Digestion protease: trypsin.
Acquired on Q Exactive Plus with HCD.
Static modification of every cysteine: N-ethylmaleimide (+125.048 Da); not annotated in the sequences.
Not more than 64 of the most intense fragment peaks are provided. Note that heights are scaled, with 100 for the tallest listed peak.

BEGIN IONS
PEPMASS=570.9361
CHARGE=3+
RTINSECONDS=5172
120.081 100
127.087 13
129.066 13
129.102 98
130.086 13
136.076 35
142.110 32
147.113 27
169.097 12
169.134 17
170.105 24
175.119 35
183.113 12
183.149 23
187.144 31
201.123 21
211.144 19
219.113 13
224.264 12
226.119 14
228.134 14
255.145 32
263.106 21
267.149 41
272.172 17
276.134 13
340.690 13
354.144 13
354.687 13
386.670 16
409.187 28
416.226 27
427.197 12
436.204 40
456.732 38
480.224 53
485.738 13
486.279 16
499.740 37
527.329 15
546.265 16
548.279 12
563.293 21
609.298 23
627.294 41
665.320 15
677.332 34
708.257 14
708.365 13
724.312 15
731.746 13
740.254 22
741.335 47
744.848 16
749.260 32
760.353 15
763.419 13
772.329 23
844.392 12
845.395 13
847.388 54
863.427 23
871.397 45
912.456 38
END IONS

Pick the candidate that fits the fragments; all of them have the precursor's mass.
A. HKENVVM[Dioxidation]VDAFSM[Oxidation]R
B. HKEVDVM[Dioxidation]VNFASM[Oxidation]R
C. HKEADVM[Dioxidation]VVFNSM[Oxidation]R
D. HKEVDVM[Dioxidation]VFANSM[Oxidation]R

(B)

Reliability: 0.90
Interpreted peaks:
175.119  y(1)+ +R
409.187  y(3)+ +SM[Oxidation]
480.224  y(4)+ +A
627.294  y(5)+ +F
741.335  y(6)+ +N
609.298  b(5)+
708.365  b(6)+ +V
354.687  b(6)++
871.397  b(7)+ +M[Dioxidation]
436.204  b(7)++
485.738  b(8)++ +V
416.226  y(4)-CH4SO+
563.293  y(5)-CH4SO+
677.332  y(6)-CH4SO+
724.312  y(6)-NH3+
427.197  b(7)-H2O++
120.081  imm F